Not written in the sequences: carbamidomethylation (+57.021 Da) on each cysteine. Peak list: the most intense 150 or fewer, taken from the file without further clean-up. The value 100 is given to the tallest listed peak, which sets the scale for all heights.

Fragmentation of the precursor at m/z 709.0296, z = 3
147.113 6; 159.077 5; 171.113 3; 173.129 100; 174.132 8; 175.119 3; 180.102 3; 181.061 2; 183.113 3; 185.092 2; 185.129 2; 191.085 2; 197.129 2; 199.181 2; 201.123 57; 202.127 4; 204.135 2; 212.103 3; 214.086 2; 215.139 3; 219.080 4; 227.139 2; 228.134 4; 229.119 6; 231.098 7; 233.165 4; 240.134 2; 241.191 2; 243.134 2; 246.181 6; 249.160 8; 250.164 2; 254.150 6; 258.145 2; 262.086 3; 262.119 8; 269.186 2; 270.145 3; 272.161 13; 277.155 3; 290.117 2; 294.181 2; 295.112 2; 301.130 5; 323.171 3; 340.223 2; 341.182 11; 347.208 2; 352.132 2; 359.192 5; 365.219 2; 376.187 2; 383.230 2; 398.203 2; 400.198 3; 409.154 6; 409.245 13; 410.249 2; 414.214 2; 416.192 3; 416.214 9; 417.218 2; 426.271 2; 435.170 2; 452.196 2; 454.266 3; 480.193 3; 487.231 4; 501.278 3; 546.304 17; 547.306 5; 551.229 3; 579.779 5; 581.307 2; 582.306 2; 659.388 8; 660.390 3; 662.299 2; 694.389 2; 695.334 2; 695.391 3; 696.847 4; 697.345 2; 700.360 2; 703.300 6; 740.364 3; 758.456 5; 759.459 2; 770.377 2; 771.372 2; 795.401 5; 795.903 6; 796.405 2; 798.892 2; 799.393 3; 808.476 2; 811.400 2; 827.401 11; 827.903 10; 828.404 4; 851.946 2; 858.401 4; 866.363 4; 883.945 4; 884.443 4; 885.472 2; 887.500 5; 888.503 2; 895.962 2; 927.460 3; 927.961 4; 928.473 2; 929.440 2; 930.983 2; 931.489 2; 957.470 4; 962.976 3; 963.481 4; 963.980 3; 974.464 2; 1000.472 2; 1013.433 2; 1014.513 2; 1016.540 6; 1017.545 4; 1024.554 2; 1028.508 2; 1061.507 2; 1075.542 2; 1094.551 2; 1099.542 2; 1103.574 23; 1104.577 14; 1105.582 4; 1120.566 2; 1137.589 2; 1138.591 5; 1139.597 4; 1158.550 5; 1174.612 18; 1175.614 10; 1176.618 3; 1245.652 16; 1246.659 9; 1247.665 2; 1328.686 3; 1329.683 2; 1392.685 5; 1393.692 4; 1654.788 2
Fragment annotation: y1 147.11, y2 246.18, y3 409.25, y4 546.30, y5 659.39, y6 758.46, y7 887.50, y8 1016.54, y9 1103.57, y10 1174.61, y11 1245.65, y12 1392.69, y12(2+) 696.85, y13(2+) 770.38, y14(2+) 798.89, y15(2+) 827.40, y16(2+) 883.95, y17(2+) 927.46, y18(2+) 962.98, b2 201.12, b3 272.16, b4 359.19, y12-64 1328.69, y15-64(2+) 795.40, y16-64(2+) 851.95, y18-64(2+) 930.98, b2-18 183.11, b3-18 254.15, b4-18 341.18, b5-18 454.27, a2 173.13, int(AS) 159.08, int(LG) 171.11, int(LA) 185.13, int(M[Oxidation]A-28) 191.09, int(M[Oxidation]A) 219.08, int(LGG) 228.13, int(EV) 229.12, int(SLG-18) 240.13, int(SLG) 258.15, int(GGF) 262.12, int(M[Oxidation]AA) 290.12, int(FM[Oxidation]) 295.11, int(HY) 301.13, int(GFM[Oxidation]) 352.13, int(HYV) 400.20, int(GGFM[Oxidation]) 409.15, int(IHY) 414.21, a2 13C 174.13, b2 13C 202.13, y3 13C 410.25, y4 13C 547.31, y5 13C 660.39, y12(2+) 13C 697.35, y6 13C 759.46, y15-64(2+) 13C 795.90, y15-64(2+) 13C2 796.41, y14(2+) 13C 799.39, y15(2+) 13C 827.90, y15(2+) 13C2 828.40, y16(2+) 13C 884.44, y7 13C 888.50, y17(2+) 13C 927.96, y18-64(2+) 13C 931.49, y18(2+) 13C 963.48, y18(2+) 13C2 963.98, y8 13C 1017.55, y9 13C 1104.58, y9 13C2 1105.58, y10 13C 1175.61, y10 13C2 1176.62, y11 13C 1246.66, y11 13C2 1247.67, y12-64 13C 1329.68, y12 13C 1393.69
Top candidate: SLASLGGFM[Oxidation]AASEEVIHYVK
Certainty: 99%
Modified residues: oxidation on M9
Share of listed intensity explained: 73%
Backbone bonds with an ion: 18 of 19
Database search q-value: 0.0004
Protein match: Putative 8-amino-7-oxononanoate synthase/2-amino-3-ketobutyrate coenzyme A ligase (Cst_c23550, L7VM73)
Precursor neutral mass: 2124.067 Da
Residues whose order the peaks leave open: S1-L2

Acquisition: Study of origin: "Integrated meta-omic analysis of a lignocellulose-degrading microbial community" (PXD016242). Sample conditions: organism: SEM1b microbial consortium (Ruminiclostridium thermocellum, Coprothermobacter proteolyticus, Methanothermobacter thermautotrophicus and others); material: cells from culture; medium: spruce cellulose medium; time: 38 h. The sample was digested using trypsin. Mass spectrometer: Q Exactive. Fragmentation method: HCD.